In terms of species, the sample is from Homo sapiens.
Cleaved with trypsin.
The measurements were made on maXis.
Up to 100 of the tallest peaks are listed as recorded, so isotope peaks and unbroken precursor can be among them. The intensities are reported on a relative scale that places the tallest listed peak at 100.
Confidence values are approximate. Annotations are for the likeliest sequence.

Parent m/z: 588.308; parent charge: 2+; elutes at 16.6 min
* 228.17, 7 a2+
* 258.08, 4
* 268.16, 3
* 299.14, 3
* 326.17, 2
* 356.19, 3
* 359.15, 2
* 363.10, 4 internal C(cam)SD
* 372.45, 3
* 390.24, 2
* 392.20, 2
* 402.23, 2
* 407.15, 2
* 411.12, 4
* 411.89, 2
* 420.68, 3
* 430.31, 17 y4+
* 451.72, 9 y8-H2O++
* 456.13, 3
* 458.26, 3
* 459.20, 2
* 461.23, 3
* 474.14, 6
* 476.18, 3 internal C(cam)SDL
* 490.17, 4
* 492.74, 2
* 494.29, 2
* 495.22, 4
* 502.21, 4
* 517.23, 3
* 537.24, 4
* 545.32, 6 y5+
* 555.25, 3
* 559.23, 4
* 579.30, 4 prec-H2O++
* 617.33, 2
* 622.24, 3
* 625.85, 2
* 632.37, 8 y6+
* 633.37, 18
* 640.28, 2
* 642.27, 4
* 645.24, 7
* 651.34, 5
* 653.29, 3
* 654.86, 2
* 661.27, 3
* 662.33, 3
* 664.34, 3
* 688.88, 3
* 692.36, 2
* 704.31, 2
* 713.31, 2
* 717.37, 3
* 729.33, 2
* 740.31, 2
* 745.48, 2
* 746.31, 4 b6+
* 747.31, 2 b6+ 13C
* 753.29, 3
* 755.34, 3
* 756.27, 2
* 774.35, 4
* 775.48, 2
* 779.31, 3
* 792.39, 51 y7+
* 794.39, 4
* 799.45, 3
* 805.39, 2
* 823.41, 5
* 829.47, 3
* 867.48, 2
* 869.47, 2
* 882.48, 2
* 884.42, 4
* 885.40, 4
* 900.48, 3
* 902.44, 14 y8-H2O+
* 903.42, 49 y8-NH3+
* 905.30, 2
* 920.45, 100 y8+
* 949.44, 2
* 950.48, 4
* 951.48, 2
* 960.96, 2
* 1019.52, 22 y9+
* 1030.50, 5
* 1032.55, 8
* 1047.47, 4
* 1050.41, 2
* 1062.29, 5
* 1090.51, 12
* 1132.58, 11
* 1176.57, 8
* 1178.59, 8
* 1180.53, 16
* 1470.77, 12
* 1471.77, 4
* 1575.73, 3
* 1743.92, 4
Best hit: (cam)-VVQC(cam)SDLGLK [highly likely, 85%]
Mods: carbamidomethylation on the N-terminus and carbamidomethylation on C4; Chemical formula: C49H86N14O17S; Cleavages seen: 6 of 9; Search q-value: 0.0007; Protein: Biglycan (BGN, P21810); Position in protein: 73-82; Protein's organism: Homo sapiens; Measured neutral mass: 1174.601 Da